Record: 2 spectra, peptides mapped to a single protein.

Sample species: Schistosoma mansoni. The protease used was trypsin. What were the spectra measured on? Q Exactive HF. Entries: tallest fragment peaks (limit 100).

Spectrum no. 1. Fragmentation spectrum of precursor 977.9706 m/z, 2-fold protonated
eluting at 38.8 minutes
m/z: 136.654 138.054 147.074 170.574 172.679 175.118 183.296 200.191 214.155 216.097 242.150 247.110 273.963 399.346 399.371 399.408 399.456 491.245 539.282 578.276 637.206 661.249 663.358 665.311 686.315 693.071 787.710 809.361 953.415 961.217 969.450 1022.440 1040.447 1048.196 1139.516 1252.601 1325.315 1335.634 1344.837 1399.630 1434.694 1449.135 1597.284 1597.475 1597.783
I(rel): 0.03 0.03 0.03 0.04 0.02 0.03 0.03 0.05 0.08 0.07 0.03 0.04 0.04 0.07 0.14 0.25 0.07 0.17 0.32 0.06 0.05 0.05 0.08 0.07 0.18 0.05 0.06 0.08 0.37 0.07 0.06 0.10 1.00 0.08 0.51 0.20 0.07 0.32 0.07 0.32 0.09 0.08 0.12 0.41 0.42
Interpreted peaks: 214.16 a2, 216.10 int. TN, 242.15 b2, 247.11 int. VM[+15.9949], 491.25 y5, 539.28 b5-NH3, 578.28 y6, 665.31 y7, 686.32 b6-NH3, 809.36 y9, 953.42 y11, 969.45 precursor-NH3++, 1022.44 y12-H2O, 1040.45 y12, 1139.52 y13, 1252.60 y14, 1335.63 y15-CH4SO, 1399.63 y15
Sequence: QLTNVM[+15.9949]LVSGSGSSSGGTEK
Reliability: near certain, 99%

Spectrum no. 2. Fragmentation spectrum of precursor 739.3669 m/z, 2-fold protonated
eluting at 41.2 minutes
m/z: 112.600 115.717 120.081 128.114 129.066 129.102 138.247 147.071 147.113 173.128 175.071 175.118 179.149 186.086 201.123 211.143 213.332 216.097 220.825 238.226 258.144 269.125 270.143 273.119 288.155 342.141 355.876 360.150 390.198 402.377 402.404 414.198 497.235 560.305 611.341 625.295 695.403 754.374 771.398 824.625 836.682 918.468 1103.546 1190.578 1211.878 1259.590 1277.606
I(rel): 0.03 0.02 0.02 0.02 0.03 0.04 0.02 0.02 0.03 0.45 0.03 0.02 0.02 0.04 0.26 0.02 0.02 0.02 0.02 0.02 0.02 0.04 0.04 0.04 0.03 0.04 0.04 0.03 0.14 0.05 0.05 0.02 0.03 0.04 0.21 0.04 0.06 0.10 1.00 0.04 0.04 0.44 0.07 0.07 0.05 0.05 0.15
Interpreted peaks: 120.08 Imm-F, 129.10 y1-H2O, 147.11 y1, 173.13 a2, 175.07 int. SS, 186.09 int. GQ, 201.12 b2, 258.14 y2-H2O, 269.13 int. PNG, 270.14 b3-H2O, 273.12 int. SGQ, 288.16 b3, 360.15 int. SSGQ, 390.20 y3, 414.20 b5-H2O, 560.31 y5, 625.30 int. PNGINE, 754.37 y7-NH3, 771.40 y7, 918.47 y8, 1103.55 y10, 1190.58 y11, 1259.59 y12-H2O, 1277.61 y12
Sequence: SLSSGQFPNGINEK
Reliability: near certain, 99%

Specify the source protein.
Glycylpeptide N-tetradecanoyltransferase (A0A3Q0KKD2).

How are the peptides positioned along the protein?
SLSSGQFPNGINEK (35-48), QLTNVMLVSGSGSSSGGTEK (52-71).

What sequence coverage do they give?
A total of 34 of 458 residues (7%).